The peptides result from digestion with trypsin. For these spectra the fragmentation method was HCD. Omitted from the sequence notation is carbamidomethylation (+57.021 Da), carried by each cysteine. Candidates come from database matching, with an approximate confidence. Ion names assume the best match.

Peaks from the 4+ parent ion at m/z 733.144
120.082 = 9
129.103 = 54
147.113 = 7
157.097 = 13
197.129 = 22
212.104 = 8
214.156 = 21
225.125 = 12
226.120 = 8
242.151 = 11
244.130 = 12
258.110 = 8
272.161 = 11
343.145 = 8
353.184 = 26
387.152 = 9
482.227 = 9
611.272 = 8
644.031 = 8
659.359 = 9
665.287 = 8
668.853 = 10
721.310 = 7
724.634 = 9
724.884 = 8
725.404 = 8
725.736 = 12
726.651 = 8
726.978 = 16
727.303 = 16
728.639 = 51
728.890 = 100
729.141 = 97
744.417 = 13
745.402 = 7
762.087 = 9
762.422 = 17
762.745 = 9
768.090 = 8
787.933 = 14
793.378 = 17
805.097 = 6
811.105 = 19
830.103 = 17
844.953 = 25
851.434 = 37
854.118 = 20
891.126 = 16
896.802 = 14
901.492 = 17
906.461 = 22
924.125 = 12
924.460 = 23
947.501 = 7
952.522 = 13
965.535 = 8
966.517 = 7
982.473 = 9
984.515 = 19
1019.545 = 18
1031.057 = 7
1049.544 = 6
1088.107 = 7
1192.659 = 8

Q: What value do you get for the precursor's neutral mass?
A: 2928.547 Da. Working: subtract the proton mass 1.00728 from the m/z, then multiply by 4.

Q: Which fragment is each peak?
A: y1 147.11, y5 665.29, y6 793.38, y7 906.46, y8 1019.55, y11²⁺ 659.36, y13²⁺ 744.42, y14²⁺ 787.93, y15²⁺ 844.95, y16²⁺ 901.49, y17²⁺ 965.54, y17³⁺ 644.03, y18²⁺ 1031.06, y19³⁺ 725.40, y20³⁺ 768.09, y21³⁺ 811.11, y22³⁺ 854.12, y23³⁺ 896.80, b2 242.15, y1-H2O 129.10, b2-NH3 225.13, b3-NH3 353.18, b4-NH3 482.23, b5-NH3 611.27, b7-H2O 851.43, b8-H2O 982.47, b17-NH3²⁺ 947.50, a2 214.16, precursor-H2O⁴⁺ 728.64, precursor-NH3⁴⁺ 728.89, int. QE 258.11, int. QEE 387.15, y19³⁺ iso1 725.74, precursor-NH3⁴⁺ iso1 729.14

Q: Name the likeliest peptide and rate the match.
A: QLQEEQLMKLNSGLGQLILKEEMEK (confidence 0.99)

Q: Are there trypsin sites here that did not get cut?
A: The count is 2, after K9 and K20.

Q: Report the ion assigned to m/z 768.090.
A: The ion observed at m/z 768.090 is y20³⁺. It represents the last 20 residues (QLMKLNSGLGQLILKEEMEK), charge 3+.

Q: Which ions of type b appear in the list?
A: b2.